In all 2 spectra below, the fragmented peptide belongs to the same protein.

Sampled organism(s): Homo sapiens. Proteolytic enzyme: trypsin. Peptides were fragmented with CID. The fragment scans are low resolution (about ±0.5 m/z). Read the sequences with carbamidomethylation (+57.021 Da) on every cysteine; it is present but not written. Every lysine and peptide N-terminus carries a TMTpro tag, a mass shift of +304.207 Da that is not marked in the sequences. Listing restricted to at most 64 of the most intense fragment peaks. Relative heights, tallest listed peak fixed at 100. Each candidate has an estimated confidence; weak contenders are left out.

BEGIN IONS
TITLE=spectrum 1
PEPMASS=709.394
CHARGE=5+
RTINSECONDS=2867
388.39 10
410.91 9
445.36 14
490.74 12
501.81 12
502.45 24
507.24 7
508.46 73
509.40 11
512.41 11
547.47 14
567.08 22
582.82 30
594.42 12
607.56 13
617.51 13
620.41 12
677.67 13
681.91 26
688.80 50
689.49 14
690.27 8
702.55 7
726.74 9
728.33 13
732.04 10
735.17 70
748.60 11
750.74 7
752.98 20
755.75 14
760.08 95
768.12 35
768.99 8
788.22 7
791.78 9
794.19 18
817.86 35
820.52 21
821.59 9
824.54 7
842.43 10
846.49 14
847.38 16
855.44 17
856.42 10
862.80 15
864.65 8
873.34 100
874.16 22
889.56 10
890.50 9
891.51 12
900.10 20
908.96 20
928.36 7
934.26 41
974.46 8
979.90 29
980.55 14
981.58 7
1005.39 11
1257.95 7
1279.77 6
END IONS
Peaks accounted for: 508.46 y2, 509.40 y2 isotope, 582.82 y13 3+ or b8 2+, 607.56 y3, 620.41 b3, 748.60 b15 3+, 755.75 y15 3+, 768.12 y11 2+, 817.86 y17 3+, 820.52 b5, 821.59 b5 isotope, 824.54 y12 2+, 855.44 y18 3+, 873.34 y13 2+, 900.10 b11 2+, 934.26 b20 3+, 980.55 b6, 981.58 b6 isotope, 1005.39 b13 2+, 1279.77 b9
Putative IDs: {"AEDSICLADSKPLPHQNVTNHVGK": "near certain, 99%"}

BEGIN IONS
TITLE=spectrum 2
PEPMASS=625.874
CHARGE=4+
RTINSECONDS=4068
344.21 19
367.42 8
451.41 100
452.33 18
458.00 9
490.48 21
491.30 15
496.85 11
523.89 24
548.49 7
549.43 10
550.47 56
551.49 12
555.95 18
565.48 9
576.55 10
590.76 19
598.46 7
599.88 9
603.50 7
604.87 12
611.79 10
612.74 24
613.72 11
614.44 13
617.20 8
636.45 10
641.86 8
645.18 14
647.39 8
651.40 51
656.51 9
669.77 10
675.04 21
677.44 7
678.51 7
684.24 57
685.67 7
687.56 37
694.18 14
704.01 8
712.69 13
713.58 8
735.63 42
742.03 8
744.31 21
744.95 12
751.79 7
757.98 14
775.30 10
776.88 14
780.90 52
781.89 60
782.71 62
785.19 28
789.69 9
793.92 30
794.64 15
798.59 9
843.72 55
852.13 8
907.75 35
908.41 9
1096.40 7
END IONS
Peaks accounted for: 451.41 y1, 452.33 y1 isotope, 458.00 y5 2+, 549.43 b2, 550.47 y2, 551.49 y2 isotope, 555.95 b4 2+, 612.74 b5 2+, 651.40 b11 3+ or y11 3+, 684.24 b12 3+, 687.56 y3, 694.18 b6 2+, 735.63 b7-H2O 2+, 785.19 b8-H2O 2+, 793.92 b8 2+, 798.59 y4-NH3, 843.72 b9 2+, 907.75 b10 2+
Putative IDs: {"EDKELYTVVQHVK": "near certain, 99%"}

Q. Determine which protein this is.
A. Wings apart-like protein homolog (WAPL, Q7Z5K2).

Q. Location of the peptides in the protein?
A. EDKELYTVVQHVK (628-640), AEDSICLADSKPLPHQNVTNHVGK (901-924).

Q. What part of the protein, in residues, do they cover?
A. 37 of 1190 amino acid residues (3%).